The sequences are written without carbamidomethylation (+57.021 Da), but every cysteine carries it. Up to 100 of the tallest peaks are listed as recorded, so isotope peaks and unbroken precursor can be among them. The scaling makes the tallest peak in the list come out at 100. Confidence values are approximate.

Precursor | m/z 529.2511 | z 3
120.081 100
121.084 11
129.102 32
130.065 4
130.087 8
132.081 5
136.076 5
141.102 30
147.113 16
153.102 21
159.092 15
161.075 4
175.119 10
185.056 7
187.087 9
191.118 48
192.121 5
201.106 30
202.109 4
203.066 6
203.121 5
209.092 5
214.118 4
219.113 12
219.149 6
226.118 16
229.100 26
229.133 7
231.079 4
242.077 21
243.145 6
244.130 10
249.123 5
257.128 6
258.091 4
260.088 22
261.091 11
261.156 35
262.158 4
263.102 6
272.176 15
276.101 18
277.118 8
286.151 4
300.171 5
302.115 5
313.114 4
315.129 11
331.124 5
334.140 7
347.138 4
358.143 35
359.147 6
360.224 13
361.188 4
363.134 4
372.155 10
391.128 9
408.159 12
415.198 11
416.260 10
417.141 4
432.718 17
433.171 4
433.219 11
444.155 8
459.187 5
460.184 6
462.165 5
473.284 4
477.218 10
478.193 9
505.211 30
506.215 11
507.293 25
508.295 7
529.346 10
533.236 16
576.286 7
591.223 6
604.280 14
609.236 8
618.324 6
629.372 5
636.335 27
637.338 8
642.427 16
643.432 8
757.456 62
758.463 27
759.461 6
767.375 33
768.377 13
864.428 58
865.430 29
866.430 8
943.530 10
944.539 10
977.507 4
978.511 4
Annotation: 120.081 (F immonium) | 121.084 (F immonium M+1) | 129.102 (y1-H2O) | 130.087 (y1-NH3) | 147.113 (y1) | 191.118 (a2) | 192.121 (a2 M+1) | 219.113 (b2) | 242.077 (DSG-H2O internal) | 243.145 (y2-H2O) | 244.130 (y2-NH3) | 258.091 (SGM-H2O internal) | 260.088 (DSG internal) | 261.156 (y2) | 262.158 (y2 M+1) | 276.101 (SGM internal) | 334.140 (b3) | 358.143 (PME internal) | 359.147 (PME internal M+1) | 360.224 (y3) | 361.188 (FVN internal) | 391.128 (DSGM internal) | 408.159 (MEF internal) | 432.718 (y7++) | 433.219 (y7++ M+1) | 460.184 (b5-H2O) | 478.193 (b5) | 505.211 (PMEF internal) | 506.215 (PMEF internal M+1) | 507.293 (y4) | 508.295 (y4 M+1) | 591.223 (b6-H2O) | 604.280 (PMEFV internal) | 609.236 (b6) | 618.324 (y5-H2O) | 636.335 (y5) | 637.338 (y5 M+1) | 767.375 (y6) | 768.377 (y6 M+1) | 864.428 (y7) | 865.430 (y7 M+1) | 866.430 (y7 M+2) | 977.507 (y8) | 978.511 (y8 M+1)
Best hit: AFDSGMLPMEFVNK
Chance of being right: 0.99
Mods: none
Theoretical neutral mass: 1584.7316 Da
Backbone bonds with an ion: 11 of 13
Measured neutral mass: 1584.731 Da
Stretches of unproven order: A1-F2, S4-G5
Another precursor seems to contribute: LWDLLLQR/2 at m/z 528.81, with 175.119 (y1) | 300.171 (b2) | 415.198 (b3) | 416.260 (y3) | 529.346 (y4) | 642.427 (y5) | 757.456 (y6) | 943.530 (y7)

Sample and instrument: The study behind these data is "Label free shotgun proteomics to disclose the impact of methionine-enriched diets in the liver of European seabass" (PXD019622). Source species: Dicentrarchus labrax. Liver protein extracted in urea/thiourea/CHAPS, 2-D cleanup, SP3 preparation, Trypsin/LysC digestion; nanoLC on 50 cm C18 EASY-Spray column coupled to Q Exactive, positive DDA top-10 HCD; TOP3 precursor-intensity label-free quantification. The digest was prepared with trypsin. The spectra were recorded on Q Exactive.